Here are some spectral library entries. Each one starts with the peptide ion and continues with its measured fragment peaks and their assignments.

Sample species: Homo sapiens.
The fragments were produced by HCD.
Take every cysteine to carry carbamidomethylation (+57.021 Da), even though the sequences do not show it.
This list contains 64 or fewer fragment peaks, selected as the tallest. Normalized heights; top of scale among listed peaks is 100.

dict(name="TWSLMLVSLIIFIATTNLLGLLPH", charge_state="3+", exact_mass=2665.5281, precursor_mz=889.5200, peak_list=[(104.054,4.81,"immonium M"),(110.072,17.91,"immonium H"),(120.081,53.76,"immonium F"),(129.066,12.46),(130.065,13.62),(132.081,10.58),(136.076,14.25),(156.077,69.63,"y1"),(159.092,14.42,"immonium W"),(183.150,7.15,"int(LP-CO)"),(187.087,13.31),(199.181,8.89,"int(LI-CO)"),(201.124,12.65,"int(SL)"),(211.145,7.59,"int(LP)"),(216.098,4.96,"int(TN)"),(227.175,7.93,"int(LI)"),(228.135,5.15,"int(NL)"),(233.166,13.33,"int(IF-CO)"),(235.120,53.03,"y2-H2O"),(245.132,6.22,"int(LM)"),(253.130,100.00,"y2"),(260.140,34.06,"a2"),(261.163,12.14,"int(IF)"),(282.182,5.51,"int(LVS-H2O)"),(284.198,5.21,"int(LLG)"),(288.134,31.20,"b2"),(296.197,6.79,"int(SLI-H2O)"),(300.193,4.60,"int(LVS)"),(314.209,8.83,"int(SLI)"),(332.163,6.76,"int(SLM)"),(357.157,13.44,"b3-H2O"),(366.215,28.66,"y3"),(374.244,5.23,"int(IIF)"),(375.167,10.57,"b3"),(398.239,4.67,"int(NLLG)"),(427.237,5.62),(427.291,4.67,"int(SLII)"),(445.246,5.14,"int(SLML)"),(470.243,10.63,"b4-H2O"),(501.271,6.30),(526.302,7.28),(536.321,21.15,"y5"),(544.317,5.48),(601.282,5.62,"b5-H2O"),(619.295,4.71,"b5"),(627.353,7.32),(649.405,9.34,"y6"),(652.348,5.56),(714.359,9.16),(715.372,5.47),(732.378,6.65,"b6"),(801.397,6.75),(813.434,5.03,"b7-H2O"),(831.452,4.62,"b7"),(836.793,5.64),(854.794,7.81),(856.779,4.89),(857.519,5.37),(900.467,8.91,"b8-H2O"),(914.489,8.45),(1013.553,8.65,"b9-H2O"),(1078.629,5.29,"y10"),(1144.647,5.38,"b10"),(1149.661,5.14,"y11")])
How sure: 0.99

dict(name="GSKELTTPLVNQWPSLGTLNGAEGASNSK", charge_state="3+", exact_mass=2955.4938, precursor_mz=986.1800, peak_list=[(129.103,8.81,"y1-H2O"),(136.076,8.72),(159.092,31.98,"immonium W"),(183.150,4.82,"int(PL-CO)"),(185.092,8.65,"int(PS)"),(211.145,11.01,"int(PL)"),(213.088,15.36),(234.145,5.15,"y2"),(243.110,19.69,"int(NQ)"),(253.119,5.41),(277.119,5.07),(348.189,4.39,"y3"),(376.152,14.89),(402.198,4.29,"b4"),(424.255,5.26,"int(PLVN)"),(429.189,12.81,"int(NQW)"),(434.237,4.56),(435.223,10.68,"y4"),(465.199,29.71),(515.284,10.89,"b5"),(552.316,14.58,"int(PLVNQ)"),(563.280,23.22,"y6"),(598.320,5.03,"b6-H2O"),(616.329,9.04,"b6"),(634.842,7.26,"b12^2+"),(681.357,10.97),(692.317,15.39,"y7"),(699.367,13.02,"b7-H2O"),(705.366,4.40),(710.389,11.08),(717.378,31.93,"b7"),(727.888,12.60,"b13^2+"),(738.396,17.53,"int(PLVNQW)"),(742.874,11.10,"y16-H2O^2+"),(743.373,13.75,"y16-NH3^2+"),(751.877,64.55,"y16^2+"),(763.361,5.03,"y8"),(820.377,31.20,"y9"),(821.395,9.59),(844.919,12.60,"y17^2+"),(917.402,4.32,"y10-NH3"),(927.511,8.66,"b9"),(934.426,38.16,"y10"),(956.465,34.72),(994.452,10.79),(1008.574,4.90,"b10-H2O"),(1026.582,17.37,"b10"),(1047.510,20.81,"y11"),(1112.056,4.71,"y22-NH3^2+"),(1120.577,10.00,"y22^2+"),(1148.563,14.26,"y12"),(1188.568,4.30,"y13-NH3"),(1198.007,13.89),(1205.583,56.88,"y13"),(1268.690,21.47,"b12"),(1269.671,9.31),(1318.667,11.36,"y14"),(1405.701,10.35,"y15"),(1454.780,21.06,"b13"),(1455.756,12.09),(1484.729,9.31,"y16-H2O"),(1485.736,14.61,"y16-NH3"),(1502.751,100.00,"y16"),(1688.850,8.00,"y17")])
How sure: 0.99

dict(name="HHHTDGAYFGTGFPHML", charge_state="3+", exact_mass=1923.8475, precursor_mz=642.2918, peak_list=[(136.076,98.78,"immonium Y"),(137.117,37.13),(166.062,16.32),(185.128,31.76),(193.109,4.05),(198.088,3.95),(205.098,3.84,"int(FG)"),(207.125,19.54,"int(PH-CO)"),(235.120,100.00,"int(PH)"),(252.146,4.56),(258.100,14.51),(269.107,8.80,"int(HM)"),(275.126,37.65,"b2"),(283.145,11.47),(314.633,10.30,"b5^2+"),(321.131,4.84),(334.141,10.07,"b6-H2O^2+"),(343.145,45.21,"b6^2+"),(355.660,12.78),(364.666,25.27),(366.161,13.81,"int(PHM)"),(369.658,8.50,"b7-H2O^2+"),(378.664,50.98,"b7^2+"),(394.175,30.66,"b3-H2O"),(400.203,25.49,"y3"),(410.186,14.20),(412.184,4.53,"b3"),(437.190,8.19),(446.197,14.81),(454.205,3.86),(479.244,4.51,"y4-H2O"),(482.195,16.93),(497.255,71.19,"y4"),(570.249,7.90),(591.268,4.48),(597.276,5.06),(601.246,4.10),(619.266,10.93),(628.261,8.98,"b5"),(645.267,4.40),(652.320,4.12),(667.268,8.64,"b6-H2O"),(669.372,11.93),(685.280,10.55,"b6"),(701.344,14.55,"y6"),(710.311,10.48),(728.321,31.30,"a7"),(733.893,10.37),(738.305,17.77,"b7-H2O"),(756.321,59.72,"b7"),(790.431,10.97),(825.455,4.78),(825.945,18.32),(841.404,3.93,"y8-H2O"),(859.415,20.81,"y8"),(860.968,14.50),(861.471,47.66),(887.990,5.13),(891.390,13.42,"a8"),(896.498,17.97),(896.991,65.82),(919.378,31.15,"b8"),(1006.502,5.10),(1007.486,4.69)])
How sure: 0.99

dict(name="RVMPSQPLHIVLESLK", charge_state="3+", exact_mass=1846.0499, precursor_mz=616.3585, peak_list=[(110.071,38.87,"immonium H"),(120.080,3.56,"b2-NH3^2+"),(126.624,2.37),(129.052,8.46),(129.102,21.31,"y1-H2O"),(130.086,21.12,"y1-NH3"),(147.113,23.47,"y1"),(169.133,3.61),(183.149,6.16,"int(PL-CO)"),(185.164,3.80),(211.145,4.14,"int(PL)"),(251.151,6.92,"int(LH)"),(260.196,7.09,"y2"),(261.001,4.02),(284.659,3.46),(285.662,5.87),(294.951,9.42),(295.139,3.97),(341.180,7.42,"b6-H2O^2+"),(347.230,24.01,"y3"),(350.182,7.29,"b6^2+"),(387.217,23.66,"b3"),(398.709,8.63,"b7^2+"),(469.788,37.76,"y8^2+"),(472.817,17.85),(476.274,7.93,"y4"),(502.808,6.81),(509.782,5.19),(510.286,18.22),(517.801,73.29),(523.780,71.72,"b9^2+"),(535.813,32.97),(553.286,8.16,"b5-H2O"),(566.323,5.65),(571.305,9.27,"b5"),(574.860,16.14,"y10^2+"),(580.324,31.77,"b10^2+"),(589.351,18.11,"y5"),(592.338,5.04),(611.018,21.84),(621.843,5.32),(629.854,34.66,"b11^2+"),(671.362,21.22,"a6"),(684.254,5.52),(684.894,4.82),(686.398,9.93,"b12^2+"),(686.898,10.05,"b12^2+ isotope"),(688.426,45.01,"y6"),(699.359,100.00,"b6"),(750.923,17.21,"b13^2+"),(751.424,19.31,"b13^2+ isotope"),(785.433,18.95,"b14-H2O^2+"),(801.506,50.99,"y7"),(803.501,8.66),(881.506,24.11,"a8"),(909.494,49.85,"b8"),(938.564,55.11,"y8"),(1051.647,6.63,"y9"),(1148.704,9.27,"y10"),(1712.371,6.08),(1897.383,7.42)])
How sure: 0.99

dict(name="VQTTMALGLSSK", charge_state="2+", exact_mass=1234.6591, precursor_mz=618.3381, peak_list=[(117.103,17.80),(129.103,12.12,"y1-H2O"),(130.087,6.01,"y1-NH3"),(143.118,4.78,"int(LG-CO)"),(147.113,9.81,"y1"),(159.077,4.08),(171.113,5.51,"int(LG)"),(194.082,5.53),(200.140,3.24,"a2"),(211.108,20.30,"b2-NH3"),(216.135,2.05,"y2-H2O"),(227.140,26.15),(228.135,37.52,"b2"),(230.114,3.87,"int(QT)"),(231.098,17.35),(234.145,5.08,"y2"),(237.112,4.80),(257.161,6.25),(258.145,11.38,"int(GLS)"),(275.172,7.29),(284.162,64.70),(315.042,6.26),(321.178,12.08,"y3"),(329.182,5.00,"b3"),(386.204,4.29),(397.246,8.90),(404.214,3.59),(419.212,6.06),(434.262,5.05,"y4"),(475.754,4.70),(486.764,2.06),(491.284,24.16,"y5"),(495.764,3.32),(496.995,3.84),(504.263,14.56),(535.256,8.44),(550.794,8.32),(559.800,14.28,"y11-H2O^2+"),(561.310,16.81),(563.249,3.26),(575.286,3.06),(600.825,6.34),(604.372,13.78,"y6"),(608.337,2.71),(608.828,4.86),(609.337,6.58,"parent-H2O^2+"),(663.352,4.14),(675.407,22.55,"y7"),(733.361,4.63),(750.385,12.21),(806.448,18.21,"y8"),(820.399,4.51),(837.416,42.70),(904.350,15.39),(907.493,22.44,"y9"),(950.508,8.08),(959.484,7.04),(990.512,7.67),(1003.410,3.88),(1004.413,4.16),(1005.409,4.73),(1007.524,25.76),(1008.540,100.00,"y10"),(1119.575,5.79,"y11-NH3")])
How sure: 0.99